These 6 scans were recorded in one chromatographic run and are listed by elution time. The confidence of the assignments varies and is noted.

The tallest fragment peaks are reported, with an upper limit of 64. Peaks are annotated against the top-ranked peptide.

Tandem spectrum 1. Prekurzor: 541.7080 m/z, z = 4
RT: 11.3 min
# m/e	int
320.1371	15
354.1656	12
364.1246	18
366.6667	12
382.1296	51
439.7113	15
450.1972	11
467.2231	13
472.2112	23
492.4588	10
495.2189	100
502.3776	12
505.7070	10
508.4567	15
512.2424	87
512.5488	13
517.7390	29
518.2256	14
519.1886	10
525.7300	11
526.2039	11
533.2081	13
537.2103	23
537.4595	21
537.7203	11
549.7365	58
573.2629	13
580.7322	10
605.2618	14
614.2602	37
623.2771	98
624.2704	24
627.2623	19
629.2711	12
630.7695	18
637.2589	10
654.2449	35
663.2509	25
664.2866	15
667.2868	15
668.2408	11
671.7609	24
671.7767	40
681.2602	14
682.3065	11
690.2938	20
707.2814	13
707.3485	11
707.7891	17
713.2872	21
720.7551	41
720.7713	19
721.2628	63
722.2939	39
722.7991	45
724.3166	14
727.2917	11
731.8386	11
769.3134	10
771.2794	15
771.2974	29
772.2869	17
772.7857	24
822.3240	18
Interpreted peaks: 663.2509 y10²⁺, 720.7713 y11²⁺ +D, 771.2794 y12²⁺ +T, 382.1296 b3 +HED, 495.2189 b4 +L, 623.2771 b5 +Q, 724.3166 b6 +T, 549.7365 y9-H3PO4²⁺, 614.2602 y10-H3PO4²⁺, 654.2449 y10-H2O²⁺, 671.7767 y11-H3PO4²⁺, 722.2939 y12-H3PO4²⁺, 364.1246 b3-H2O, 605.2618 b5-H2O, 822.3240 b7-NH3, 467.2231 a4, 537.2103 parent-H2O⁴⁺, 537.4595 parent-NH3⁴⁺, 722.7991 y12-H3PO4²⁺ iso1
Candidate peptides:
1) HEDLQTDESS[+79.9663]M[+15.9949]DDRHPR [50%]
2) HEDLQTDES[+79.9663]SM[+15.9949]DDRHPR [40%]
Source protein: Ran-binding protein 10 (RANBP10, Q6VN20)

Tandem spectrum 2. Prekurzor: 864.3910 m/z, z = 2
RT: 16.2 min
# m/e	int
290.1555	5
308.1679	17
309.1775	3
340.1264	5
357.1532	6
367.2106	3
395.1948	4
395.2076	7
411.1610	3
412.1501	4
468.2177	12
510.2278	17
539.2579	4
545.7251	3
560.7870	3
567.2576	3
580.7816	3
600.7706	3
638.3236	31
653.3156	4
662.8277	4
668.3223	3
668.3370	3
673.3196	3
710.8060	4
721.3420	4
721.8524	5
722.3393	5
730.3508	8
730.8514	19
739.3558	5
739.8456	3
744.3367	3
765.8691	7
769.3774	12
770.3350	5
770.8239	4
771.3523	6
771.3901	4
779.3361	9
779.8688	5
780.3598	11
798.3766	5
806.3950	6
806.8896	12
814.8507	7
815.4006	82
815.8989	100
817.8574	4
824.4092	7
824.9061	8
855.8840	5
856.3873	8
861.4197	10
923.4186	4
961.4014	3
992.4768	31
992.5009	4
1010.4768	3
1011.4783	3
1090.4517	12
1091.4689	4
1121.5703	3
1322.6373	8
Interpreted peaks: 668.3370 y6, 769.3774 y7 +T, 1090.4517 y10 +PGS[+79.9663], 545.7251 y10²⁺, 710.8060 y13²⁺ +SDK, 779.3361 y14²⁺ +H, 814.8507 y15²⁺ +A, 308.1679 b3 +VAH, 395.2076 b4 +S, 510.2278 b5 +D, 638.3236 b6 +K, 992.4768 y10-H3PO4, 560.7870 y11-H3PO4²⁺, 600.7706 y11-H2O²⁺, 1322.6373 y13-H3PO4, 730.3508 y14-H3PO4²⁺, 770.3350 y14-H2O²⁺, 770.8239 y14-NH3²⁺, 765.8691 y15-H3PO4²⁺, 290.1555 b3-H2O, 861.4197 b9-H3PO4, 815.4006 parent-H3PO4²⁺, 855.8840 parent-NH3²⁺, 340.1264 internal HSD, 411.1610 internal AHSD, 468.2177 internal HSDK, 815.8989 parent-H3PO4²⁺ iso1, 856.3873 parent-NH3²⁺ iso1
Candidate peptides:
1) VAHSDKPGS[+79.9663]TSTASFR [98%]
Cleavages seen: 8 of 15; Source protein: Vesicle-associated membrane protein-associated protein A (VAPA, Q9P0L0)

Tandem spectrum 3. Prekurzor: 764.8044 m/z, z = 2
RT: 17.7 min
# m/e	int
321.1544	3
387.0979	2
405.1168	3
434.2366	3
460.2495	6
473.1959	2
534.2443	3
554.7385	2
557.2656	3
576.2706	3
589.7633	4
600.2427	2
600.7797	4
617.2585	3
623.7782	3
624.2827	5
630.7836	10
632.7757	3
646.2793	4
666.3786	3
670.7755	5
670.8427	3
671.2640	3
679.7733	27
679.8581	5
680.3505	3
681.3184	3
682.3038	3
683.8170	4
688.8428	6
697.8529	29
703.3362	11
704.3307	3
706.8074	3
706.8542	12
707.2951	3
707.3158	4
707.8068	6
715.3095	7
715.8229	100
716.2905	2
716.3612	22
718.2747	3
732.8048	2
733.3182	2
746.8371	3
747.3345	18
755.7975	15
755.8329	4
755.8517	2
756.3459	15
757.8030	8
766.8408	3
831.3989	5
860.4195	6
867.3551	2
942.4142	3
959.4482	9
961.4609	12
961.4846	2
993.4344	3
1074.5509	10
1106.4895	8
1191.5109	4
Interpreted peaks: 460.2495 y4, 703.3362 y6 +QD, 831.3989 y7 +Q, 959.4482 y8 +Q, 1106.4895 y9 +M[+15.9949], 632.7757 y11²⁺ +SA, 681.3184 y12²⁺ +P, 557.2656 y5-H2O, 942.4142 y8-NH3, 600.7797 y11-CH4SO²⁺, 623.7782 y11-H2O²⁺, 405.1168 b4-H2O, 600.2427 b6-H3PO4, 715.8229 parent-H3PO4²⁺, 732.8048 parent-CH4SO²⁺, 755.7975 parent-H2O²⁺
Candidate peptides:
1) S[+79.9663]PSAM[+15.9949]QQQDGLDR [90%]
2) SPS[+79.9663]AM[+15.9949]QQQDGLDR [5%]
Cleavages seen: 7 of 12; Source protein: TBC1 domain family member 4 (TBC1D4, O60343)

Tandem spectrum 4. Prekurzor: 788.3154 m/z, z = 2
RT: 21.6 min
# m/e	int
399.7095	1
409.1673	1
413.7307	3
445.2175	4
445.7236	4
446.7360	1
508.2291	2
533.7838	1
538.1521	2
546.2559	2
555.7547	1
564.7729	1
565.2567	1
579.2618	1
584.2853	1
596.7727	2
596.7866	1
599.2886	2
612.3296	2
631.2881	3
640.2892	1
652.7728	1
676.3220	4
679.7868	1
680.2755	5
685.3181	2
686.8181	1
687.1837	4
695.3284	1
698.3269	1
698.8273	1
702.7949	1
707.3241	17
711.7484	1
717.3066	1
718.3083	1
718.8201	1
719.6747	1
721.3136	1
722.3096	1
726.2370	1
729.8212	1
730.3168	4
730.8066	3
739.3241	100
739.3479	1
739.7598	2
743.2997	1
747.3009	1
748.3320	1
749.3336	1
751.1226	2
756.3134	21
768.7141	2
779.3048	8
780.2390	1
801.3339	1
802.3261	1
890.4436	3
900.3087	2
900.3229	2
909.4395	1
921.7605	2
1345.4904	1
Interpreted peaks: 508.2291 y3 +WM[+15.9949]R, 579.2618 y4 +A, 676.3220 y5 +P, 546.2559 y9²⁺, 596.7866 y10²⁺ +T, 680.2755 y11²⁺ +S[+79.9663], 687.1837 b6, 900.3087 b8 +GR, 631.2881 y11-H3PO4²⁺, 802.3261 b8-H3PO4, 739.3241 parent-H3PO4²⁺, 756.3134 parent-CH4SO²⁺, 779.3048 parent-H2O²⁺
Candidate peptides:
1) TDS[+79.9663]TSDGRPAWM[+15.9949]R [90%]
Cleavages seen: 7 of 12; Source protein: Cytoplasmic dynein 1 heavy chain 1 (DYNC1H1, Q14204)

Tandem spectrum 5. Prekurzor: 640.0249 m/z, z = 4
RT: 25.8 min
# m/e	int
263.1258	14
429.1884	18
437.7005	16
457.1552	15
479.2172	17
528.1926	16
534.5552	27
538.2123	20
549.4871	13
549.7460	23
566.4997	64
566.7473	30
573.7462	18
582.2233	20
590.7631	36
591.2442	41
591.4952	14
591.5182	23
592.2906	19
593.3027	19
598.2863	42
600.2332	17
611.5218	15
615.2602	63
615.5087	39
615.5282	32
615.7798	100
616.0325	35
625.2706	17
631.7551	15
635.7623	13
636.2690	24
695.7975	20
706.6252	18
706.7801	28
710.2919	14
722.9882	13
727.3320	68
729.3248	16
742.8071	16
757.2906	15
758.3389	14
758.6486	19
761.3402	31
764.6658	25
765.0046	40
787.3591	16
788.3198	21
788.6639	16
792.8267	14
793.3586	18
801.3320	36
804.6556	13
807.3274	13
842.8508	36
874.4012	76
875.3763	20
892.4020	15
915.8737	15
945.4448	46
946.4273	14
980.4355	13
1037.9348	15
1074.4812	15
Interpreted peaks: 598.2863 y5, 727.3320 y6 +E, 874.4012 y7 +F, 437.7005 y7²⁺, 945.4448 y8 +A, 1074.4812 y9 +E, 801.3320 y14²⁺, 534.5552 y14³⁺, 980.4355 y17²⁺ +ETK, 706.7801 b12²⁺, 538.2123 b14³⁺ +AE, 915.8737 b16²⁺ +AF, 710.2919 y6-NH3, 429.1884 y7-NH3²⁺, 792.8267 y14-NH3²⁺, 793.3586 b15-H3PO4²⁺, 615.5282 parent-H3PO4⁴⁺, 635.7623 parent-NH3⁴⁺, 457.1552 internal PDED, 528.1926 internal PDEDA, 593.3027 internal PHETK
Candidate peptides:
1) VPS[+79.9663]PHETKPDEDAEAFENHAEK [85%]
Cleavages seen: 8 of 21; Source protein: Calmin (CLMN, Q96JQ2)

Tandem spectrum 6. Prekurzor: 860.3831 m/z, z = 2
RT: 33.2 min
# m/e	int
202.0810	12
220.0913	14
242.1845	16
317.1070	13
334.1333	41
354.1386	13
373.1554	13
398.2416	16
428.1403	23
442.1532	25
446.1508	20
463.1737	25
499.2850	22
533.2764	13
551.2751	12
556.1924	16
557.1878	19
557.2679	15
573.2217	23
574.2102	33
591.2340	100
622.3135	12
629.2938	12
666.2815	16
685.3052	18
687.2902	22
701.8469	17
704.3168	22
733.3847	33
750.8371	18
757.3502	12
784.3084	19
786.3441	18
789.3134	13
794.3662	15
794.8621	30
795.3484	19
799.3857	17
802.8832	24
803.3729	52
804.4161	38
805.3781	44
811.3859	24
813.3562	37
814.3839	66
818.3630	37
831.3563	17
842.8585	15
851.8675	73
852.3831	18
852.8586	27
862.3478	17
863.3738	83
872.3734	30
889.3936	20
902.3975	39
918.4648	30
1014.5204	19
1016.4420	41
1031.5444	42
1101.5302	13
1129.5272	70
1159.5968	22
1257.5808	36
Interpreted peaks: 220.0913 y2 +SN, 334.1333 y3 +N, 463.1737 y4 +E, 591.2340 y5 +Q, 704.3168 y6 +I, 818.3630 y7 +N, 889.3936 y8 +A, 242.1845 b2 +LK, 831.3563 b7, 902.3975 b8 +A, 1016.4420 b9 +N, 1129.5272 b10 +I, 1257.5808 b11 +Q, 629.2938 b11²⁺, 750.8371 b13²⁺ +EN, 202.0810 y2-H2O, 317.1070 y3-NH3, 446.1508 y4-NH3, 573.2217 y5-H2O, 574.2102 y5-NH3, 687.2902 y6-NH3, 872.3734 y8-NH3, 398.2416 b4-H3PO4, 499.2850 b5-H3PO4, 666.2815 b6-H2O, 733.3847 b7-H3PO4, 813.3562 b7-H2O, 804.4161 b8-H3PO4, 918.4648 b9-H3PO4, 1031.5444 b10-H3PO4, 1159.5968 b11-H3PO4, 685.3052 b12-NH3²⁺, 701.8469 b13-H3PO4²⁺, 1101.5302 a10, 811.3859 parent-H3PO4²⁺, 851.8675 parent-NH3²⁺
Candidate peptides:
1) LKSS[+79.9663]TSFANIQENSN [45%]
2) LKS[+79.9663]STSFANIQENSN [45%]
3) LKSST[+79.9663]SFANIQENSN [5%]
Source protein: Osteopetrosis-associated transmembrane protein 1 (OSTM1, Q86WC4)

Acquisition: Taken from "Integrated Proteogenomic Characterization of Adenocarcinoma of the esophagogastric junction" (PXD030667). organism=Homo sapiens. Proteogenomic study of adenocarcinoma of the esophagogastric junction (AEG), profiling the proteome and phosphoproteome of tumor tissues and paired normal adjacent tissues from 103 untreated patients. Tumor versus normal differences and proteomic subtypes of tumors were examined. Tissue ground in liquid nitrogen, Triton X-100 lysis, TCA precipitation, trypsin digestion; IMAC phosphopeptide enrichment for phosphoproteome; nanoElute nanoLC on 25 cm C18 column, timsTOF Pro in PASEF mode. The protein sample was treated with trypsin for digestion.